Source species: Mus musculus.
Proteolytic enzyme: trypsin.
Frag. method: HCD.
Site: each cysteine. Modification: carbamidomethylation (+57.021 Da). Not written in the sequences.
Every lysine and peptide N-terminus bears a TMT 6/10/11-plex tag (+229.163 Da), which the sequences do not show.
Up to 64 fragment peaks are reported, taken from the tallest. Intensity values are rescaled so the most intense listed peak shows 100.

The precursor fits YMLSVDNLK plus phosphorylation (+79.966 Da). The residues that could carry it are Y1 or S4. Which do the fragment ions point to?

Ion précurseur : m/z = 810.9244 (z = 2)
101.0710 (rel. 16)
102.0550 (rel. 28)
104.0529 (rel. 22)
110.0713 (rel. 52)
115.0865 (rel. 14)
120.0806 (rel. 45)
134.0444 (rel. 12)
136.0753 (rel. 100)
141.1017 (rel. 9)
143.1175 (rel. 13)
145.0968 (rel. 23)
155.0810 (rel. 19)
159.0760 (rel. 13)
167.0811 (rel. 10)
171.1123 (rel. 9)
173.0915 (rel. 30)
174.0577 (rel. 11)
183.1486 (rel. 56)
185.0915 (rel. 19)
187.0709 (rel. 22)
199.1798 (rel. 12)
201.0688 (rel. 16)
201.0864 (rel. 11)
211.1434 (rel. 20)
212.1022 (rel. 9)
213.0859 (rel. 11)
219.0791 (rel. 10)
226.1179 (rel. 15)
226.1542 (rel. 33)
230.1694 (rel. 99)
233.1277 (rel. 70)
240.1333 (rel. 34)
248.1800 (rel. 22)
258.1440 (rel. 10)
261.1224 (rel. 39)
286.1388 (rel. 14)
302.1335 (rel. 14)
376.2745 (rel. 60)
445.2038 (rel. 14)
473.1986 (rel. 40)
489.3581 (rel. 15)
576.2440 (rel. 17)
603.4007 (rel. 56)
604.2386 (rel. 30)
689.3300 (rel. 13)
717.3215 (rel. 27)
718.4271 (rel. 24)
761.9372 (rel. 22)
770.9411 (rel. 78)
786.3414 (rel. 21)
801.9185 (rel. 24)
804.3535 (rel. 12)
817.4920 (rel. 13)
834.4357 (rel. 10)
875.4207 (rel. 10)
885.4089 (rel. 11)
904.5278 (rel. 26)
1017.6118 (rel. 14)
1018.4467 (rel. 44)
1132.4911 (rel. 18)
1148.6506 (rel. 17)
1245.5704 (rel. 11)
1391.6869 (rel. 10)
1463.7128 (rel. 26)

The peptide is Y(ph)MLSVDNLK; the site is Y1. Evidence: b1 at 473.1986, b2 at 604.2386 and b3 at 717.3215. Fits Y1. Does not fit S4.

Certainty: very high, 99%
Ion assignments: 104.0529 (imm M) | 136.0753 (imm Y) | 230.1694 (intact tag) | 302.1335 (internal SVD) | 376.2745 (y1) | 445.2038 (a1) | 473.1986 (b1) | 489.3581 (y2) | 576.2440 (a2) | 603.4007 (y3) | 604.2386 (b2) | 689.3300 (a3) | 717.3215 (b3) | 718.4271 (y4) | 761.9372 (prec-H3PO4 2+) | 786.3414 (b4-H2O) | 801.9185 (prec-H2O 2+) | 804.3535 (b4) | 817.4920 (y5) | 885.4089 (b5-H2O) | 904.5278 (y6) | 1017.6118 (y7) | 1018.4467 (b6) | 1132.4911 (b7) | 1148.6506 (y8) | 1245.5704 (b8)